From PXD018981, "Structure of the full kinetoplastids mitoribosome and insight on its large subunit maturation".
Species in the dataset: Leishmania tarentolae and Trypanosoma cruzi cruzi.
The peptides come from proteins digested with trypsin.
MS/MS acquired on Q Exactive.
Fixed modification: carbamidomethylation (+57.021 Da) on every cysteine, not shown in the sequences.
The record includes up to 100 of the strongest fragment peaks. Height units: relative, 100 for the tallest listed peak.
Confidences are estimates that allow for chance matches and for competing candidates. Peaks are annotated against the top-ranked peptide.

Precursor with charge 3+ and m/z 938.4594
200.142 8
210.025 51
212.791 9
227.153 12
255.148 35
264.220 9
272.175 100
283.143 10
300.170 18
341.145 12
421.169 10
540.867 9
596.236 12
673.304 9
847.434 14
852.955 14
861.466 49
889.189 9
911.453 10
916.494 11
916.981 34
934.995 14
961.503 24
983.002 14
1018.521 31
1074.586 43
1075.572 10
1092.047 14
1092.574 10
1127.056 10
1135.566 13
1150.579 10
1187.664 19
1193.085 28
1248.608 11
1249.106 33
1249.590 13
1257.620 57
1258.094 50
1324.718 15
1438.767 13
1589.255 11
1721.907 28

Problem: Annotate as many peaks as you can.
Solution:
961.50 → y8
1074.59 → y9
1187.66 → y10
1324.72 → y11
1438.77 → y12
1721.91 → y15
861.47 → y15^2
983.00 → y17^2
1018.52 → y18^2
1092.05 → y19^2
1135.57 → y20^2
1193.09 → y21^2
1257.62 → y22^2
300.17 → b2
852.96 → y15-NH3^2
916.49 → y16-H2O^2
916.98 → y16-NH3^2
1127.06 → y20-NH3^2
1248.61 → y22-H2O^2
1249.11 → y22-NH3^2
272.18 → a2
341.15 → DQP internal
421.17 → DSFA internal

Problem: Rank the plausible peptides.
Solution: WIEDSFADQPSVNHIINTLSEIER - very high, 99%